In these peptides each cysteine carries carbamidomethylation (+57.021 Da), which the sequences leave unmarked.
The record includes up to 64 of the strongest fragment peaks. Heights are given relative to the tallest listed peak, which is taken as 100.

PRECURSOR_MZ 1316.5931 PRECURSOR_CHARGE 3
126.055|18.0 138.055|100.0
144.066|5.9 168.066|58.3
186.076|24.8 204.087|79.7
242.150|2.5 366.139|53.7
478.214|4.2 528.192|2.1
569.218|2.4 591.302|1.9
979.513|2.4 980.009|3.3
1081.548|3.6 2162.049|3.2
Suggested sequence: unknown
Precursor neutral mass: 3946.757 Da

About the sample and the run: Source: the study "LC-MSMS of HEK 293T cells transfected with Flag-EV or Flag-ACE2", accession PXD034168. The sample analysed here came from Homo sapiens. Conditions of this sample: strain: HEK293T; material: cell lysate; genotype: Flag-ACE2 overexpression; treatment: bait: Flag-ACE2; extract: anti-FLAG M2 immunoprecipitation, whole gel lane. Protease for the digest: trypsin. Instrument: Q Exactive HF, HCD.